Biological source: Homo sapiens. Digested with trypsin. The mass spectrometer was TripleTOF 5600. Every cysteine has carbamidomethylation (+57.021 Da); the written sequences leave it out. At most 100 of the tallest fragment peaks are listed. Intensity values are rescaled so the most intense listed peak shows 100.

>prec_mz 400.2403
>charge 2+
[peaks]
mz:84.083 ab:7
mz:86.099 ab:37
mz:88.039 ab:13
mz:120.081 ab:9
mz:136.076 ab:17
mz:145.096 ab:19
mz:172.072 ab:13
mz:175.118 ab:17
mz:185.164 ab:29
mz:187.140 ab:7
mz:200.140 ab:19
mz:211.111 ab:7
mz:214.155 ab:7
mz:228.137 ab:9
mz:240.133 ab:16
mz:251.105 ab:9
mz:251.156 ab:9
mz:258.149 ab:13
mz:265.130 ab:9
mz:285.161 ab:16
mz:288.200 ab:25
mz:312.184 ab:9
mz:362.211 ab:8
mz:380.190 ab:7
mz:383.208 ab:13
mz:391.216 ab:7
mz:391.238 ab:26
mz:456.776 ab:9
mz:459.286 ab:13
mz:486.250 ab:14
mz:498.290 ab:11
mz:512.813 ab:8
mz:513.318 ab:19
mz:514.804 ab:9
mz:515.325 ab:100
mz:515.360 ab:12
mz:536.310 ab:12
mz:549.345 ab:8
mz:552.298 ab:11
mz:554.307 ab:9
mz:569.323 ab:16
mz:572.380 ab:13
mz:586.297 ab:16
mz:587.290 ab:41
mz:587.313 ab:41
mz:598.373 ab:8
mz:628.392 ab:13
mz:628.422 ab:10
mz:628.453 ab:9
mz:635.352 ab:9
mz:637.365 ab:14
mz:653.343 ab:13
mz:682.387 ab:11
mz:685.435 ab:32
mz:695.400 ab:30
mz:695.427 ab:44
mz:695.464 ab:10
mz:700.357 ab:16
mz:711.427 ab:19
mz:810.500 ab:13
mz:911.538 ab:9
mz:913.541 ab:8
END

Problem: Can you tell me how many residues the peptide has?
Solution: Peptide length = 7 residues.

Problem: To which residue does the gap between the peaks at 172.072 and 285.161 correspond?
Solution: The step is 113.089; leucine or isoleucine (L/I) has residue mass 113.084 and matches it.

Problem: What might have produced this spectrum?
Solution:
#1 NGLNLLR	0.95

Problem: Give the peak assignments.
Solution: 515.325 [y4], 86.099 [immonium L/I], 685.435 [y6], 391.238 [precursor-H2O²⁺], 288.200 [y2], 175.118 [y1], 285.161 [b3], 172.072 [b2], 628.422 [y5]

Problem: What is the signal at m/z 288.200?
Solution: The peak at m/z 288.200 comes from y2, that is, the last 2 residues (LR), charge 1+.

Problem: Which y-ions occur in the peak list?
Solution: y1, y2, y4, y5 and y6.